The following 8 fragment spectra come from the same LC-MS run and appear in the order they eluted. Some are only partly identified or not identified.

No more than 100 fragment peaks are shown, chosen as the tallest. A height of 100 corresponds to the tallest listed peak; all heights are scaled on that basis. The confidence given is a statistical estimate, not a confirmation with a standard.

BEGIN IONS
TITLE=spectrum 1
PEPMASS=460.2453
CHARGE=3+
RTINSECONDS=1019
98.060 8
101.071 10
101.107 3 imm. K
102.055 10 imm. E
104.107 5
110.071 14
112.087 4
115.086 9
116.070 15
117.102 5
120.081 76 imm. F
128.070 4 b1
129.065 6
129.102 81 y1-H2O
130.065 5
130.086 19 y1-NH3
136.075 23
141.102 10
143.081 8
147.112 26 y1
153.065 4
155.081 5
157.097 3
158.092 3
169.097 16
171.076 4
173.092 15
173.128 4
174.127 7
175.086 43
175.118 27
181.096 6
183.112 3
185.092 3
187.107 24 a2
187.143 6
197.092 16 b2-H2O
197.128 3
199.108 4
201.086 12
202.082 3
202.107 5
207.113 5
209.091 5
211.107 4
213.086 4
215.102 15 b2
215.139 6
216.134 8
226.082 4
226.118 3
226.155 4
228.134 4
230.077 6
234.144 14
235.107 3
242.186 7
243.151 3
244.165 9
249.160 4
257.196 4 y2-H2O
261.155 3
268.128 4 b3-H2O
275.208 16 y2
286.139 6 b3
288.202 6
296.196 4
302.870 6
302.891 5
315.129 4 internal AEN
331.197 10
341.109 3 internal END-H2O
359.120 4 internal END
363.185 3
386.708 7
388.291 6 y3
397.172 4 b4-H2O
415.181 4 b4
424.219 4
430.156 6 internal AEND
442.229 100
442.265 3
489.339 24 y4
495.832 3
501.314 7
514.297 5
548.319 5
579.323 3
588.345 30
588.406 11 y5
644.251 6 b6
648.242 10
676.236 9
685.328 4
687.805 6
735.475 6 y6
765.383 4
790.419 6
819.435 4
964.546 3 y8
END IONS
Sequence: (+26.02)-TSAENDFVTIKK
How sure: 85%
Modified residues: an acetaldehyde adduct on the N-terminus; Theoretical neutral mass: 1377.7140 Da; Error: +0.1 ppm; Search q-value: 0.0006; Organism: Mus musculus; Residues the ladder does not order: N5-D6

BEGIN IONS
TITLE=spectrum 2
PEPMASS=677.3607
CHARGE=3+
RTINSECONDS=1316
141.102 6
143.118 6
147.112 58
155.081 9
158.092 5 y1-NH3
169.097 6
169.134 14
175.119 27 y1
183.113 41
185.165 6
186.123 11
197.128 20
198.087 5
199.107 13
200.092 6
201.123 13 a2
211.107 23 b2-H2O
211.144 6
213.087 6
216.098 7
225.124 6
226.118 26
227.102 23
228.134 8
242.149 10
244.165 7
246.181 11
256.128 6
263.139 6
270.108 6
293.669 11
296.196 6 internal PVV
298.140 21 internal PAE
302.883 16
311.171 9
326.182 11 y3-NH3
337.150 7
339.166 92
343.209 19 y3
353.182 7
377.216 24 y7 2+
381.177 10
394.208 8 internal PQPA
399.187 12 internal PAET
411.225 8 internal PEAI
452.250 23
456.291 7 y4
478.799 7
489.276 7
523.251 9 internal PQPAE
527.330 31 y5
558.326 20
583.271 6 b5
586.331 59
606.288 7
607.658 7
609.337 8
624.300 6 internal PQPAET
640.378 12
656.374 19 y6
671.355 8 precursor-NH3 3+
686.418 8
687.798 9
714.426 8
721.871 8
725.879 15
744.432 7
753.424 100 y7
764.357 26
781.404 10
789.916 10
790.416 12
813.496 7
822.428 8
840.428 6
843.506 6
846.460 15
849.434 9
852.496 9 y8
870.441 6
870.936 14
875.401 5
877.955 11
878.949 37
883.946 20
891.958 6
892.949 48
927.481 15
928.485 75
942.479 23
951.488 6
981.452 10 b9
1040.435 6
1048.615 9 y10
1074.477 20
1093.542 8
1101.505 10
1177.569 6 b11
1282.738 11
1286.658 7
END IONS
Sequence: EVEPQPAETPVVPEAIPAR as its M+1 isotope
How sure: 99%
Modified residues: none; Theoretical neutral mass: 2028.0528 Da; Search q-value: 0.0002; Organism: Mus musculus; Residues the ladder does not order: E1-Q5, P6-T9, P10-V11, P17-A18

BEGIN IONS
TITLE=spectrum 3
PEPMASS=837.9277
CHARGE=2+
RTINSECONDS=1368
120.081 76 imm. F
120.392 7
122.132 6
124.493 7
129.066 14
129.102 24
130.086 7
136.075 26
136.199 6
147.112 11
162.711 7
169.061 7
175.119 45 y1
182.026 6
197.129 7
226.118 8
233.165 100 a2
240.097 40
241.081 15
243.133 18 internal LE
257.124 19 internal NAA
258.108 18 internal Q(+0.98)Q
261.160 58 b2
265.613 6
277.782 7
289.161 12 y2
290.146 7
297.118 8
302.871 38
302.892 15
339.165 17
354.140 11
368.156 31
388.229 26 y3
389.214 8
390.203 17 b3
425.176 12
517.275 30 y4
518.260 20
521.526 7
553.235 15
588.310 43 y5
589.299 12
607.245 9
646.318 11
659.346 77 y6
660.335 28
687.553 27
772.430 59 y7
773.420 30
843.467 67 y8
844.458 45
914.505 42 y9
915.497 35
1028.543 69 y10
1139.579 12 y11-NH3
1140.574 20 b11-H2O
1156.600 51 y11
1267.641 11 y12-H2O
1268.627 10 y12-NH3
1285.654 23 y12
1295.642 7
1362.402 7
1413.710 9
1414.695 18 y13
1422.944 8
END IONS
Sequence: FLEQ(+0.98)QNAALAAEVNR
How sure: 75%
Alternatives: FLEQQ(+0.98)NAALAAEVNR (15%)
Organism: Mus musculus

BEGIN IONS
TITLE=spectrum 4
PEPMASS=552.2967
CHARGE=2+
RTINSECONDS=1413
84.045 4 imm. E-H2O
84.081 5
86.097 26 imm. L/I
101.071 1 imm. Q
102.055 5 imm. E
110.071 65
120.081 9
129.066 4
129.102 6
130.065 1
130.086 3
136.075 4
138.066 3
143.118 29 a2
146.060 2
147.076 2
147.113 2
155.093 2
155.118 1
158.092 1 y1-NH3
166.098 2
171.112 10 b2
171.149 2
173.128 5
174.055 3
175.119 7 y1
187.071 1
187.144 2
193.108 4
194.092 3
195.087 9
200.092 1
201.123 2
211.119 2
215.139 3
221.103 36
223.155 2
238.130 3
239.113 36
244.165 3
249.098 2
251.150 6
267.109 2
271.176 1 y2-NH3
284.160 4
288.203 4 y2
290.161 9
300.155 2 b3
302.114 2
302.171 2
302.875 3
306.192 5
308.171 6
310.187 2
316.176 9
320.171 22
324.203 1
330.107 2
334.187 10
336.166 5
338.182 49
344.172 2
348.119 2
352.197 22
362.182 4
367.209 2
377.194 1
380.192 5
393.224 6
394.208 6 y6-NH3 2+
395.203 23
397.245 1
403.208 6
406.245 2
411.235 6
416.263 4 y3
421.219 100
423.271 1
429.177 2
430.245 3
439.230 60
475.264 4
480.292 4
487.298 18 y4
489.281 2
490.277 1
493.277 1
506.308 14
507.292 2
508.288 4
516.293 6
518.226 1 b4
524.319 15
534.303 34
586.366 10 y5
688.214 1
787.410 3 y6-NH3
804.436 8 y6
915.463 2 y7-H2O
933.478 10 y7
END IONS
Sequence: GLEW(+31.99)VAQIR
How sure: 75%

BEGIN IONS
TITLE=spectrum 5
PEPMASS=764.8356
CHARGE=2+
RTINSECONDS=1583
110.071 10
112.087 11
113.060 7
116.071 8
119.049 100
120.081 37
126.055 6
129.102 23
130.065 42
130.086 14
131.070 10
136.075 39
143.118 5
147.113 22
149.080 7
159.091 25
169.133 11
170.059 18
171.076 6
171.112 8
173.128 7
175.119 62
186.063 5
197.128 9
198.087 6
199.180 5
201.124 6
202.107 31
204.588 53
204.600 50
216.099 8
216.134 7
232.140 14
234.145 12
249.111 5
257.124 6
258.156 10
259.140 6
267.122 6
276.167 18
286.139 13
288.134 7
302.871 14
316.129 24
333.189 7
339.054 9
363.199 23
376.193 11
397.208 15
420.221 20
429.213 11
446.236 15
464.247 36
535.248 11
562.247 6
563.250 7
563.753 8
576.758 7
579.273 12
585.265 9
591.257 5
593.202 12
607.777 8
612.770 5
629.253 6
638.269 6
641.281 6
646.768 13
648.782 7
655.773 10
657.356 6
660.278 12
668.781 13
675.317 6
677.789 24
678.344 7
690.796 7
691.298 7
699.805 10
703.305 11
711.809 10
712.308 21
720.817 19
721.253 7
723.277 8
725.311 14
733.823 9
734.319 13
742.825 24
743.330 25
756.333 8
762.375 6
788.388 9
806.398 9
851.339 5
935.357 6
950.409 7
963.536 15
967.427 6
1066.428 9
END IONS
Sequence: not identified

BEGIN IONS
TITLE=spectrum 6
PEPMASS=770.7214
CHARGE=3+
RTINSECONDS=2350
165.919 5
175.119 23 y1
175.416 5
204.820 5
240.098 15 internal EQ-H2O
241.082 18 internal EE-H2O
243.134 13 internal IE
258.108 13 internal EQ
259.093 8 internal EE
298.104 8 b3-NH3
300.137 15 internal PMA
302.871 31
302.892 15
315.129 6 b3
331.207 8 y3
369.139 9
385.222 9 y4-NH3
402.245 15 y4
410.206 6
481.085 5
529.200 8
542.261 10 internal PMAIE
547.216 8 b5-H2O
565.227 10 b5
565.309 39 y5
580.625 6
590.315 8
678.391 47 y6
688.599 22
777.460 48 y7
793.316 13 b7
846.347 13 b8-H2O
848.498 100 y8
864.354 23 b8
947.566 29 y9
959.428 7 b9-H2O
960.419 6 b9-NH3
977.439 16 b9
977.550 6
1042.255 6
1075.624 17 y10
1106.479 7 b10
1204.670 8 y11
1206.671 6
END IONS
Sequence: QGQ(+0.98)YSPMAIEEQVAVIYAGVR
How sure: 75%
Alternatives: Q(+0.98)GQYSPMAIEEQVAVIYAGVR (20%)
Organism: Mus musculus

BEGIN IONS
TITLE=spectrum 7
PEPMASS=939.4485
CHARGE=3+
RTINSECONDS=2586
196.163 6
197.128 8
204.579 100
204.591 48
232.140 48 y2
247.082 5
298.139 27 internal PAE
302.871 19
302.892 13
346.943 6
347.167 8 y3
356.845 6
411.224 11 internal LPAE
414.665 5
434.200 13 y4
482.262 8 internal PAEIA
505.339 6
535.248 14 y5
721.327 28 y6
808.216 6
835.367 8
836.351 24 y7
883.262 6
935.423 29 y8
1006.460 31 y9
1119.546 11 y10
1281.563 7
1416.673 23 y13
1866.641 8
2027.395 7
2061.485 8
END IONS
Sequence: EFSLTC(+57.02)MITGFLPAEIAVDWTSN(+0.98)GR
How sure: 90%
Modified residues: carbamidomethylation on C6 and deamidation on N23; Theoretical neutral mass: 2815.3197 Da; Error: +1.4 ppm; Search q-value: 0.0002; Residues the ladder does not order: E1-L12, P13-E15, G24-R25

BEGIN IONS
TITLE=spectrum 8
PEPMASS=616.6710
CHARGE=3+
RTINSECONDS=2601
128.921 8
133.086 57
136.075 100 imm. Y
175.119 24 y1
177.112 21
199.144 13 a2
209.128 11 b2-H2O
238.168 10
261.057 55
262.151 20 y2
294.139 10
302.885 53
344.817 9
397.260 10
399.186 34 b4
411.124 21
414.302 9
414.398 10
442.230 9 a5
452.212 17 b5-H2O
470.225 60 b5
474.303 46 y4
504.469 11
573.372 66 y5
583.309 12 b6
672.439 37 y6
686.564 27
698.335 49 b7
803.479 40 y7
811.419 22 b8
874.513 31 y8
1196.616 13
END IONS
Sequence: (+42.01)-LADGAIDLYAMVVVLSR
How sure: 85%
Modified residues: acetylation on the N-terminus; Theoretical neutral mass: 1846.9863 Da; Error: +2.6 ppm; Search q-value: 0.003; Organism: Mus musculus; Residues the ladder does not order: L1-G4, V14-L15

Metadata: The sample originates from Mus musculus. Heart lysates in RIPA buffer immunoprecipitated with anti-DBT, anti-MCCA or IgG on protein G beads; tryptic peptides analysed label-free by nanoLC C18 on Q Exactive HF, positive ESI, data-dependent acquisition. The sample: genotype: wild type; treatment: IgG control pull-down. Digestion was done with trypsin. The spectra were recorded with HCD fragmentation.